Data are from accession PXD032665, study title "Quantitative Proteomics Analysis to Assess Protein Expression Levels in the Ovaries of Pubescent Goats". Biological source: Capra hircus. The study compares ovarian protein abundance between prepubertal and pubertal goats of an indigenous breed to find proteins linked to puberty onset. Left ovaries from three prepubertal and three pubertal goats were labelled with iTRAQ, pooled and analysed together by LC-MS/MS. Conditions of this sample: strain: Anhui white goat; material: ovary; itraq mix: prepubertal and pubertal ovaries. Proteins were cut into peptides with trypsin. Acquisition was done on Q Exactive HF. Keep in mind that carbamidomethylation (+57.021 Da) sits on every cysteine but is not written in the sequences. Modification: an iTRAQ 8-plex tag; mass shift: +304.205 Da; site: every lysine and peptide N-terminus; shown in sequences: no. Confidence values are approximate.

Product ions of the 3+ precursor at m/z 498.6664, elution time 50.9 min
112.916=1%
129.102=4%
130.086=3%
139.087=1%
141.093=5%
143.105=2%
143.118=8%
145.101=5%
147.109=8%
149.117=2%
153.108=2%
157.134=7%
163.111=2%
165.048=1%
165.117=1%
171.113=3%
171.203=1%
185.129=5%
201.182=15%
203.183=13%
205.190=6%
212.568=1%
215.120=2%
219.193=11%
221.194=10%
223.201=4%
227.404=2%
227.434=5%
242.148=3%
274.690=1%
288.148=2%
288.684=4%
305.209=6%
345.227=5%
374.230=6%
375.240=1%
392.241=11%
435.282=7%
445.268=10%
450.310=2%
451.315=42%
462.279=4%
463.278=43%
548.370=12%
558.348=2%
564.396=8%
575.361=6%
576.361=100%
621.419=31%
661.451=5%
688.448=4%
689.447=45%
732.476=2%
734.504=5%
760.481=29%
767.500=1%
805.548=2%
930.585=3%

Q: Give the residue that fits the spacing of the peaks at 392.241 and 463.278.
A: Gap of 71.037 observed, consistent with residue mass 71.037 for alanine (A).

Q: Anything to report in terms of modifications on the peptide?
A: No.

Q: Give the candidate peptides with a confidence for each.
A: SALLALGLK [very high]

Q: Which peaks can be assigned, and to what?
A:
576.361  b3+
689.447  b4+
463.278  b2+
451.315  y1+
621.419  y3+
760.481  b5+
548.370  a3+
392.241  b1+
445.268  b2-H2O+
564.396  y2+
143.118  int LG-CO
157.134  int AL-CO
435.282  a2+
305.209  whole tag
185.129  int AL
734.504  y4+
661.451  a4+
171.113  int LG
242.148  int ALG
930.585  b7+
558.348  b3-H2O+

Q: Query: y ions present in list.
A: y1, y2, y3 and y4.

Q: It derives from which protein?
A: Splicing factor 3a subunit 3 (SF3A3, A0A452FFE9), residues 265 to 273 (shared; other genes: 1).

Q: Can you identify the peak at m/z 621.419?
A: The signal at m/z 621.419 corresponds to y3+, namely the last 3 residues (GLK), charge 1+.

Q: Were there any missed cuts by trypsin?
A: It has none.